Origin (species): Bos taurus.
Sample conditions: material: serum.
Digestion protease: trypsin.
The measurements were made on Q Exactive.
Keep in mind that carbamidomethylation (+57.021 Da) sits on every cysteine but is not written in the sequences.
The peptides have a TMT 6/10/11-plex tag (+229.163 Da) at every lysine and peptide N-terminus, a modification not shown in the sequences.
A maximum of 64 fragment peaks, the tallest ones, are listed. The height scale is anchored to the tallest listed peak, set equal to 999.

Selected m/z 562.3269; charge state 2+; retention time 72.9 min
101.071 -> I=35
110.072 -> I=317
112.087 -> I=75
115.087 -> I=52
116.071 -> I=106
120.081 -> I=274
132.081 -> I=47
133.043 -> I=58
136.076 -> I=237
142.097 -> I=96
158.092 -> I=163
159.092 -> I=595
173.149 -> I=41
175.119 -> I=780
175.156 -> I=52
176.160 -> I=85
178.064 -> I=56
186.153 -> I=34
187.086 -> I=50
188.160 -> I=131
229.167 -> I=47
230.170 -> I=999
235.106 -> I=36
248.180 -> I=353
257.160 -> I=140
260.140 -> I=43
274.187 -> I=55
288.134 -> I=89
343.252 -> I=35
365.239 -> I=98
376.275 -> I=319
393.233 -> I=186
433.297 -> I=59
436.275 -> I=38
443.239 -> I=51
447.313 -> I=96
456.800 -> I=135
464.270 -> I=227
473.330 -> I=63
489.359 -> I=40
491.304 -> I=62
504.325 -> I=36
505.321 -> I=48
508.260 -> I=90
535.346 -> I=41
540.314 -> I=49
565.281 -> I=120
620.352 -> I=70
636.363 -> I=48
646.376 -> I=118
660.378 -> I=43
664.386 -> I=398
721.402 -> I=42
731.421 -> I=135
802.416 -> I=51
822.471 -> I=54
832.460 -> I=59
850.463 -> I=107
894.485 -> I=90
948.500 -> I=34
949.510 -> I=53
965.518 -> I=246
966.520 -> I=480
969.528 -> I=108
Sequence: YAVTWVR - 95%
Chemical formula: C51[13C]4H83N12[15N]O12; Precursor mass error: +0.3 ppm; Explained intensity: 51%; Bond coverage: 5 of 6; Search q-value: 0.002
Identified fragments: 175.12: y1; 274.19: y2; 660.38: y5; 731.42: y6; 393.23: b1; 464.27: b2; 664.39: b4; 850.46: b5; 158.09: y1-NH3; 257.16: y2-NH3; 443.24: y3-NH3; 646.38: b4-H2O; 832.46: b5-H2O; 365.24: a1; 436.28: a2; 535.35: a3; 822.47: a5; 112.09: Imm-R-NH3; 136.08: Imm-Y; 159.09: Imm-W; 230.17: whole tag